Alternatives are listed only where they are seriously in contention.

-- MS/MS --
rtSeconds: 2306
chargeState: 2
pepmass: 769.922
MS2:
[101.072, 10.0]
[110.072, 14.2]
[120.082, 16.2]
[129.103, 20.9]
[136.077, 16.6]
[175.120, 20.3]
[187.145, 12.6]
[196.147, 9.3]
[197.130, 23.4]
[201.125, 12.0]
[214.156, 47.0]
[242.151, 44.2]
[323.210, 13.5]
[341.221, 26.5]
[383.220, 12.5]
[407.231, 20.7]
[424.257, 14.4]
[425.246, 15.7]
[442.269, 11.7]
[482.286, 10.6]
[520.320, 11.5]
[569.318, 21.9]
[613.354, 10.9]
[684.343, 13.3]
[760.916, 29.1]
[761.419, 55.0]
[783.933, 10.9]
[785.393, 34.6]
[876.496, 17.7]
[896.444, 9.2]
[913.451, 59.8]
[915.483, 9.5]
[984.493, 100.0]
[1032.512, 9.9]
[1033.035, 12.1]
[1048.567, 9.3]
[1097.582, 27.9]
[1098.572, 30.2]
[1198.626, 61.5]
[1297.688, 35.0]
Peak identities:
175.120 y1
383.220 y3
482.286 y4
569.318 y5
684.343 y6
785.393 y7
913.451 y8
984.493 y9
1097.582 y10
1198.626 y11
1297.688 y12
242.151 b2
341.221 b3
442.269 b4
323.210 b3-H2O
424.257 b4-H2O
425.246 b4-NH3
101.072 a1
214.156 a2
760.916 precursor-H2O(2+)
761.419 precursor-NH3(2+)
201.125 int(VT)
110.072 immonium H
Peptide candidates:
#1 QLVTLAQTDSVHAR - firm, 99%
PTMs: none
Molecular formula: C65H111N21O22
Bond coverage: 11 of 13
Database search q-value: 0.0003
Source protein: Large ribosomal subunit protein bL17 (rplQ, A0A4P6HNR9)

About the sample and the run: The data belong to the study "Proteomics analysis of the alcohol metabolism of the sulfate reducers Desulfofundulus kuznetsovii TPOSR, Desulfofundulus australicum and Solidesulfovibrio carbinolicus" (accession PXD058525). Sample conditions: material: cells; genotype: wild type; treatment: electron donor: methanol; dose: 20 mM; medium: sulfate basal medium with cobalt and vitamin B12; time: mid-exponential phase. Digested with trypsin. How were the spectra acquired? On Orbitrap Exploris 480, using HCD.